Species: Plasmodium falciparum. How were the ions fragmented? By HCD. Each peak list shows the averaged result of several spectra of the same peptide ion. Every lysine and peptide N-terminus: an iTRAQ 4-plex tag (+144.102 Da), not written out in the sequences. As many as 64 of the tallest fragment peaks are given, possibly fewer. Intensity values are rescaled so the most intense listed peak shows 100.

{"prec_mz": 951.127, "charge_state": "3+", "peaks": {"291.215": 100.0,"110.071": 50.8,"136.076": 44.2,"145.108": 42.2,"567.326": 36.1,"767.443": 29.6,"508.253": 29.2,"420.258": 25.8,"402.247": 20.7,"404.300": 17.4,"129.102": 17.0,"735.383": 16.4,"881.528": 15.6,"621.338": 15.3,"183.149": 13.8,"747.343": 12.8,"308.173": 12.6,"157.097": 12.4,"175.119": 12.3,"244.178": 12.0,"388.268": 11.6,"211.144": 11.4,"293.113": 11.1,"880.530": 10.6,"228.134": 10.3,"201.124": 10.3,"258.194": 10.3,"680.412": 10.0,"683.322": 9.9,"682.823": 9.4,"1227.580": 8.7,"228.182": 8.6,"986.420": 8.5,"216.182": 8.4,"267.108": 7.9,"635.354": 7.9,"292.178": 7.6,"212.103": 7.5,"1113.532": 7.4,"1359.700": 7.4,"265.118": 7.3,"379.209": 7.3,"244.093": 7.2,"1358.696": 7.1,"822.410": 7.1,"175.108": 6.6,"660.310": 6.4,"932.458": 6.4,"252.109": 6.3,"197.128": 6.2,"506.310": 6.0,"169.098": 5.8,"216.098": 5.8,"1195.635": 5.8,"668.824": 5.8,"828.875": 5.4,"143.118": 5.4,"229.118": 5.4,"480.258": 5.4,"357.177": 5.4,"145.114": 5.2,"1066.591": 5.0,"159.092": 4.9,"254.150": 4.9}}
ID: YAELNSQYNHEYEDAISIFEK [99%]
Modified residues: only the fixed ones
Calculated mass: 2850.3592 Da
Share of listed intensity explained: 72%
Order not fixed by the main ion series: Q7-Y8, D14-A15
Annotation: {"291.215": "y1", "420.258": "y2", "567.326": "y3", "680.412": "y4", "767.443": "y5", "880.530": "y6", "1066.591": "y8", "1195.635": "y9", "1358.696": "y10", "308.173": "b1", "379.209": "b2", "508.253": "b3", "621.338": "b4", "735.383": "b5", "822.410": "b6", "1113.532": "b8", "1227.580": "b9", "682.823": "b10^2+", "747.343": "b11^2+", "828.875": "b12^2+", "986.420": "b15^2+", "402.247": "y2-18", "932.458": "b7-18", "480.258": "a3", "201.124": "int(IS)", "216.098": "int(SQ)", "228.134": "int(LN)", "252.109": "int(NH)", "265.118": "int(EY-28)", "267.108": "int(HE)", "293.113": "int(EY)", "357.177": "int(ELN)", "110.071": "imm(H)", "136.076": "imm(Y)", "145.108": "tag ion", "683.322": "b10^2+ isotope", "1359.700": "y10 isotope"}